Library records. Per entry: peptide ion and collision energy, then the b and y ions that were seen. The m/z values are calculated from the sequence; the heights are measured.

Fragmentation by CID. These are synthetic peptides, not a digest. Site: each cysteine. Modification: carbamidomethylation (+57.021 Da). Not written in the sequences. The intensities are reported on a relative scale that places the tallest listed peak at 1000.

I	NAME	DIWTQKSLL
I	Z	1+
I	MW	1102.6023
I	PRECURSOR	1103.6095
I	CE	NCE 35
415.1976 : 119 b(3)
460.3130 : 179 y(4)
516.2453 : 238 b(4)
588.3715 : 24 y(5)
644.3038 : 250 b(5)
689.4192 : 131 y(6)
772.3988 : 131 b(6)
859.4308 : 750 b(7)
875.4985 : 202 y(7)
972.5149 : 1000 b(8)
988.5826 : 119 y(8)

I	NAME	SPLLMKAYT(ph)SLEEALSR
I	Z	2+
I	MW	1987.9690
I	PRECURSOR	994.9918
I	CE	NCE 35
375.2350 : 10 y(3)
411.2602 : 20 b(4)
446.2722 : 40 y(4)
452.7517 : 80 b(8) 2+
542.3007 : 50 b(5)
575.3148 : 40 y(5)
670.3956 : 20 b(6)
704.3574 : 30 y(6)
724.3451 : 20 y(12) 2+
741.4327 : 50 b(7)
789.8653 : 20 y(13) 2+
807.8779 : 50 b(14) 2+
817.4414 : 30 y(7)
846.4073 : 130 y(14) 2+
864.4199 : 1000 b(15) 2+
902.9493 : 40 y(15) 2+
904.4961 : 180 b(8)
951.4758 : 10 y(16) 2+
1085.4874 : 20 y(9)
1248.5508 : 20 y(10)
1319.5879 : 60 y(11)
1447.6829 : 20 y(12)
1543.7114 : 10 b(13)
1578.7234 : 20 y(13)

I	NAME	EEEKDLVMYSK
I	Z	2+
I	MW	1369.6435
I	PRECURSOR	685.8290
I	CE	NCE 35
234.1448 : 250 y(2)
259.0925 : 60 b(2)
314.1622 : 30 y(5) 2+
316.1321 : 20 b(5) 2+
370.7042 : 30 y(6) 2+
372.6742 : 50 b(6) 2+
388.1351 : 40 b(3)
397.2082 : 460 y(3)
422.2083 : 10 b(7) 2+
428.2177 : 20 y(7) 2+
487.7286 : 30 b(8) 2+
492.2652 : 290 y(8) 2+
516.2300 : 60 b(4)
528.2487 : 1000 y(4)
556.7864 : 920 y(9) 2+
569.2603 : 30 b(9) 2+
612.7763 : 430 b(10) 2+
621.3077 : 240 y(10) 2+
627.3171 : 460 y(5)
631.2570 : 150 b(5)
740.4011 : 560 y(6)
744.3410 : 200 b(6)
843.4094 : 240 b(7)
855.4280 : 990 y(7)
974.4500 : 170 b(8)
983.5230 : 330 y(8)
1112.5657 : 290 y(9)
1137.5133 : 140 b(9)
1224.5453 : 170 b(10)
1241.6083 : 10 y(10)

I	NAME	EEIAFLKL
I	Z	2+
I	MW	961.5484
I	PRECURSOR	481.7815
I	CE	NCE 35
259.0925 : 80 b(2)
260.1969 : 700 y(2)
260.6783 : 70 y(4) 2+
352.7389 : 150 y(6) 2+
372.1765 : 40 b(3)
373.2809 : 1000 y(3)
416.2342 : 90 b(7) 2+
417.2602 : 20 y(7) 2+
443.2137 : 30 b(4)
520.3494 : 780 y(4)
590.2820 : 30 b(5)
591.3865 : 400 y(5)
703.3661 : 110 b(6)
704.4705 : 200 y(6)
831.4611 : 100 b(7)

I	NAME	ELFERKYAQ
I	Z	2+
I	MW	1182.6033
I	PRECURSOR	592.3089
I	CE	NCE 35
218.1135 : 230 y(2)
243.1339 : 200 b(2)
255.1396 : 30 y(4) 2+
333.1901 : 70 y(5) 2+
381.1768 : 90 y(3)
397.7114 : 20 y(6) 2+
471.2456 : 1000 y(7) 2+
483.7558 : 70 b(7) 2+
509.2718 : 100 y(4)
519.2449 : 400 b(4)
527.7877 : 850 y(8) 2+
665.3729 : 390 y(5)
675.3461 : 40 b(5)
794.4155 : 220 y(6)
803.4410 : 310 b(6)
941.4839 : 280 y(7)
966.5043 : 200 b(7)
1037.5415 : 400 b(8)

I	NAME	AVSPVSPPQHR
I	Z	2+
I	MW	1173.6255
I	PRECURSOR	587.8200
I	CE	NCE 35
175.1190 : 20 y(1)
258.1448 : 40 b(3)
312.1779 : 50 y(2)
317.6746 : 30 y(5) 2+
355.1976 : 40 b(4)
361.1906 : 70 y(6) 2+
410.7249 : 30 y(7) 2+
440.2365 : 30 y(3)
454.2660 : 90 b(5)
459.2512 : 1000 y(8) 2+
500.7642 : 30 b(10) 2+
502.7672 : 970 y(9) 2+
537.2892 : 60 y(4)
541.2980 : 170 b(6)
552.3015 : 90 y(10) 2+
634.3420 : 480 y(5)
638.3508 : 20 b(7)
721.3740 : 340 y(6)
735.4036 : 20 b(8)
820.4424 : 50 y(7)
863.4622 : 20 b(9)
917.4952 : 130 y(8)
1000.5211 : 40 b(10)
1004.5272 : 70 y(9)

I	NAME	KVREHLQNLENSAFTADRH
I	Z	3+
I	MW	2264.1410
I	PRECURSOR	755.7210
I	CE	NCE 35
228.1707 : 12 b(2)
249.6246 : 12 y(4) 2+
312.1779 : 274 y(2)
373.6826 : 48 y(6) 2+
382.2323 : 60 b(6) 2+
384.2718 : 60 b(3)
409.2012 : 24 y(7) 2+
427.2048 : 107 y(3)
446.2616 : 202 b(7) 2+
452.7172 : 36 y(8) 2+
498.2419 : 250 y(4)
503.2831 : 322 b(8) 2+
509.7387 : 48 y(9) 2+
513.3143 : 83 b(4)
559.8251 : 774 b(9) 2+
574.2599 : 48 y(10) 2+
599.2896 : 631 y(5)
624.3464 : 1000 b(10) 2+
630.8020 : 60 y(11) 2+
650.3733 : 238 b(5)
681.3679 : 702 b(11) 2+
687.8235 : 107 y(12) 2+
724.8839 : 381 b(12) 2+
746.3580 : 833 y(6)
760.4024 : 155 b(13) 2+
763.4573 : 214 b(6)
808.3948 : 179 y(14) 2+
817.3951 : 560 y(7)
833.9366 : 738 b(14) 2+
876.9243 : 179 y(15) 2+
884.4604 : 286 b(15) 2+
891.5159 : 190 b(7)
904.4272 : 452 y(8)
919.9790 : 179 b(16) 2+
977.4925 : 667 b(17) 2+
1005.5588 : 71 b(8)
1018.4701 : 643 y(9)
1019.4961 : 619 y(17) 2+
1069.0303 : 60 y(18) 2+
1118.6429 : 48 b(9)
1147.5127 : 333 y(10)
1247.6855 : 60 b(10)
1260.5967 : 60 y(11)
1374.6396 : 60 y(12)

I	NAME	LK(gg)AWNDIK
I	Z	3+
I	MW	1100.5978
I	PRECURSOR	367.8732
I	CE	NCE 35
130.6021 : 10 y(2) 2+
147.1128 : 130 y(1)
178.6183 : 80 b(2) 2+
188.1155 : 10 y(3) 2+
214.1368 : 60 b(3) 2+
245.1370 : 40 y(4) 2+
260.1969 : 1000 y(2)
307.1765 : 480 b(4) 2+
338.1767 : 110 y(5) 2+
356.2292 : 580 b(2)
373.6952 : 50 y(6) 2+
375.2238 : 140 y(3)
421.7114 : 670 b(6) 2+
427.2664 : 110 b(3)
478.2534 : 40 b(7) 2+
489.2667 : 640 y(4)
494.7642 : 490 y(7) 2+
613.3456 : 90 b(4)
675.3461 : 90 y(5)
727.3886 : 20 b(5)
746.3832 : 120 y(6)
842.4155 : 20 b(6)

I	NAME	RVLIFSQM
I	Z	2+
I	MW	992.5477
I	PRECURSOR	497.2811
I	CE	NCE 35
150.0583 : 180 y(1)
256.1768 : 20 b(2)
278.1169 : 130 y(2)
315.2103 : 40 b(5) 2+
358.7263 : 140 b(6) 2+
365.1489 : 390 y(3)
369.2609 : 230 b(3)
422.7556 : 210 b(7) 2+
482.3449 : 1000 b(4)
512.2173 : 560 y(4)
625.3014 : 160 y(5)
629.4133 : 890 b(5)
716.4454 : 280 b(6)
738.3855 : 30 y(6)
844.5040 : 790 b(7)

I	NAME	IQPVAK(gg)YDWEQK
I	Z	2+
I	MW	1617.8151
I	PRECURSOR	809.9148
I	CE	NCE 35
242.1499 : 20 b(2)
590.2933 : 50 y(4)
591.2829 : 20 y(8) 2+
672.8328 : 10 b(10) 2+
689.3435 : 1000 y(10) 2+
705.3203 : 20 y(5)
751.4461 : 20 b(6)
753.3728 : 10 y(11) 2+
868.3835 : 50 y(6)
914.5094 : 10 b(7)
1029.5364 : 20 b(8)
1110.5215 : 30 y(7)
1181.5586 : 50 y(8)
1344.6583 : 10 b(10)
1377.6797 : 190 y(10)

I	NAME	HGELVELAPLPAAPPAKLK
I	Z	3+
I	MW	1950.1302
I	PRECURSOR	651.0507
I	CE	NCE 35
195.0876 : 10 b(2)
260.1969 : 10 y(2)
268.6450 : 10 b(5) 2+
278.6945 : 10 y(5) 2+
324.1302 : 20 b(3)
327.2209 : 50 y(6) 2+
333.1663 : 10 b(6) 2+
362.7394 : 30 y(7) 2+
388.2918 : 10 y(3)
389.7083 : 140 b(7) 2+
398.2580 : 30 y(8) 2+
425.2269 : 230 b(8) 2+
437.2143 : 50 b(4)
446.7844 : 1000 y(9) 2+
459.3289 : 20 y(4)
473.7533 : 140 b(9) 2+
503.3264 : 40 y(10) 2+
530.2953 : 60 b(10) 2+
536.2827 : 100 b(5)
551.8528 : 530 y(11) 2+
556.3817 : 70 y(5)
578.8217 : 110 b(11) 2+
587.3713 : 110 y(12) 2+
614.3402 : 190 b(12) 2+
653.4344 : 40 y(6)
665.3253 : 190 b(6)
698.3852 : 30 b(14) 2+
708.4347 : 70 y(14) 2+
724.4716 : 190 y(7)
746.9116 : 50 b(15) 2+
757.9689 : 80 y(15) 2+
778.4094 : 210 b(7)
782.4301 : 30 b(16) 2+
795.5087 : 130 y(8)
814.5109 : 50 y(16) 2+
846.4776 : 60 b(17) 2+
849.4465 : 1000 b(8)
879.0322 : 80 y(17) 2+
892.5615 : 1000 y(9)
903.0197 : 120 b(18) 2+
907.5429 : 120 y(18) 2+
946.4993 : 20 b(9)
1005.6455 : 40 y(10)
1059.5834 : 470 b(10)
1102.6982 : 160 y(11)
1173.7354 : 10 y(12)
1227.6732 : 10 b(12)
1298.7103 : 20 b(13)